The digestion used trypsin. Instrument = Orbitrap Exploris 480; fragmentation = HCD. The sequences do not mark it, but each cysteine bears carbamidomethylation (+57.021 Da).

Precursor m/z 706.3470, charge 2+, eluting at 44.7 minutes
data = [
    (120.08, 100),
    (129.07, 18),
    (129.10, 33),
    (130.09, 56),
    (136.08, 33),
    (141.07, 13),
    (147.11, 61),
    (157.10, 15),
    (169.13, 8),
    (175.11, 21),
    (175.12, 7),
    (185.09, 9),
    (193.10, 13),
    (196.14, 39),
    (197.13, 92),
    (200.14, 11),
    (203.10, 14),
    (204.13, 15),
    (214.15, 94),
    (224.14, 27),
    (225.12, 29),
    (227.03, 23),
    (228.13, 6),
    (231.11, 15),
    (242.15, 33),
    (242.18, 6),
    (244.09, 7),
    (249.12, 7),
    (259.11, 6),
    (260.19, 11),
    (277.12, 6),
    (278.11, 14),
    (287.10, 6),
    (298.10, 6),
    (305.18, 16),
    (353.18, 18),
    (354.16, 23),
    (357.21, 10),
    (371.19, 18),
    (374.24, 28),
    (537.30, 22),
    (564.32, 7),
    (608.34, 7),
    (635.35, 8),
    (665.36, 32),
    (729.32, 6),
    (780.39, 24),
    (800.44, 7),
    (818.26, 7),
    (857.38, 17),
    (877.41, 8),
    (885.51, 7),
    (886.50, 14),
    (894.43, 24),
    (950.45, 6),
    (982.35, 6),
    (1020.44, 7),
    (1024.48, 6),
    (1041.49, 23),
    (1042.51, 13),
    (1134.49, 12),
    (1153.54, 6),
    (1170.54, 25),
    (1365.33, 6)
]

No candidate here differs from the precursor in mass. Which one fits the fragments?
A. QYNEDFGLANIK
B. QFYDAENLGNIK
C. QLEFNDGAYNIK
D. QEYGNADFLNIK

Select C (QLEFNDGAYNIK). Ion types: b and y; matched: 3 for A, 3 for B, 12 for C and 3 for D.

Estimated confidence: secure
Fragment annotation:
| m/z | ion |
|---|---|
| 147.11 | y1 |
| 260.19 | y2 |
| 374.24 | y3 |
| 537.30 | y4 |
| 608.34 | y5 |
| 665.36 | y6 |
| 780.39 | y7 |
| 894.43 | y8 |
| 1041.49 | y9 |
| 1170.54 | y10 |
| 242.15 | b2 |
| 371.19 | b3 |
| 129.10 | y1-H2O |
| 130.09 | y1-NH3 |
| 357.21 | y3-NH3 |
| 877.41 | y8-NH3 |
| 1024.48 | y9-NH3 |
| 1153.54 | y10-NH3 |
| 224.14 | b2-H2O |
| 225.12 | b2-NH3 |
| 353.18 | b3-H2O |
| 354.16 | b3-NH3 |
| 729.32 | b6-H2O |
| 857.38 | b8-H2O |
| 1020.44 | b9-H2O |
| 1134.49 | b10-H2O |
| 214.15 | a2 |
| 129.07 | int. GA |
| 200.14 | int. NI-CO |
| 228.13 | int. NI |
| 244.09 | int. DGA |
| 249.12 | int. EF-CO |
| 259.11 | int. EF-H2O |
| 277.12 | int. EF |
| 278.11 | int. YN |
| 287.10 | int. NDG |
| 120.08 | Imm-F |
| 136.08 | Imm-Y |